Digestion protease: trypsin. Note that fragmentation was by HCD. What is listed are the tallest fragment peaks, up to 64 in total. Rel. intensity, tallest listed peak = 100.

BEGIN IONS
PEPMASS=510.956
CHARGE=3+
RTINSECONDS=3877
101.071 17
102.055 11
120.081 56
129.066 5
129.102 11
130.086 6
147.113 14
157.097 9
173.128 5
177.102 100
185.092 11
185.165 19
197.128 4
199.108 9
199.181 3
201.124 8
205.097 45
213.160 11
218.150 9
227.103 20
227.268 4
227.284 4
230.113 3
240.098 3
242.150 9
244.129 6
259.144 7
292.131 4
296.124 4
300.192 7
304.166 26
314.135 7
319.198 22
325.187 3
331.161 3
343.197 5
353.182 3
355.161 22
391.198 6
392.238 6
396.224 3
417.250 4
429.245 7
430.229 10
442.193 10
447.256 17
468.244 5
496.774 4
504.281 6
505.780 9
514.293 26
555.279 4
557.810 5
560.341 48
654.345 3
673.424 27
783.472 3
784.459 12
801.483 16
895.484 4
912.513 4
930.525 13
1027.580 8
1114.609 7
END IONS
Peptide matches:
* GFVISPEQILQTAK	firm, 99%
Mods: none | Chemical formula: C70H115N17O21 | Calculated mass: 1529.8453 Da | Explained intensity: 91% | Bonds covered: 12 of 13 | Cleavage: one end was not made by the enzyme
Labelled peaks:
177.10,a2
120.08,immonium F
560.34,y5
205.10,b2
673.42,y6
304.17,b3
514.29,y9^2
355.16,internal PEQ
319.20,y3
227.10,internal PE
185.17,internal VI-28
447.26,y4
101.07,immonium Q
801.48,y7
147.11,y1
930.53,y8
784.46,y7-17
102.06,immonium E
213.16,internal VI
185.09,internal SP
129.10,y1-18
430.23,y4-17
442.19,internal SPEQ
242.15,internal QI
157.10,internal SP-28
218.15,y2
199.11,internal PE-28
505.78,y9-17^2
1027.58,y9
201.12,y2-17
1114.61,y10
429.25,y4-18
314.14,internal SPE
300.19,internal VIS
504.28,b5
130.09,y1-17
392.24,y7-18^2
557.81,y10^2
343.20,internal LQT
468.24,internal PEQI
417.25,b4
912.51,y8-18
296.12,internal SPE-18
783.47,y7-18
325.19,internal LQT-18
230.11,internal QT